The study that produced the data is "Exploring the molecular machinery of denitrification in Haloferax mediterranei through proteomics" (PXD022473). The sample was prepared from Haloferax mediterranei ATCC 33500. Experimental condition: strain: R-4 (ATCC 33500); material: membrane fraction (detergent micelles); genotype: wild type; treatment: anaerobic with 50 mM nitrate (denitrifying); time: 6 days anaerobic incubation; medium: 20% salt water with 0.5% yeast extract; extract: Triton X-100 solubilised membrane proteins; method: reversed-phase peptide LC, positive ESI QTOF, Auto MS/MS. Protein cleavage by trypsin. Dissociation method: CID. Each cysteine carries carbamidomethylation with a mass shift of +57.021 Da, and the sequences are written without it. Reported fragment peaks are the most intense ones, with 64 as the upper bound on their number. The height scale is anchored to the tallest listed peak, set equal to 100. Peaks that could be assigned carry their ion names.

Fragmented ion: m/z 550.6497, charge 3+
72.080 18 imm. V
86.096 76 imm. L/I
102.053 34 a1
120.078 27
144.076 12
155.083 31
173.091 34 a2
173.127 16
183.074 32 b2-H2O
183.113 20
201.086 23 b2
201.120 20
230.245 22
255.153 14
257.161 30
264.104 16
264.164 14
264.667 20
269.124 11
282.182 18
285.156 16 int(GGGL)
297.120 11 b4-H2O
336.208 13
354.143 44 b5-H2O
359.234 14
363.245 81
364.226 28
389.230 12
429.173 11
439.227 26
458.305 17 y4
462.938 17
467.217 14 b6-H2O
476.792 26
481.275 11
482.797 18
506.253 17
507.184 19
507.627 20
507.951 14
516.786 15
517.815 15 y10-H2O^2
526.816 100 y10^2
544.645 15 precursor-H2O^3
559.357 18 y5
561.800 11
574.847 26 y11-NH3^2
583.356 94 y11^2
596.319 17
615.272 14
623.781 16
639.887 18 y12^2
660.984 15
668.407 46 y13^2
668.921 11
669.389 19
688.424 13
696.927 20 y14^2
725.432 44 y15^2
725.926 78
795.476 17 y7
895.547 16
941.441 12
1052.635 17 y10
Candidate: EAGGGLLTGVHVTGLLR
Est. probability: 0.99
Modified residues: none
Elemental formula: C72H124N22O22
Theoretical neutral mass: 1648.9261 Da
Precursor mass error: +0.7 ppm
Backbone bonds with an ion: 9 of 16
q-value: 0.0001
Protein match: Flavin-dependent dehydrogenase (ydiS, I3R859)
Residues: 128-144
Stretches of unproven order: E1-A2, T8-V10, H11-V12, G14-R17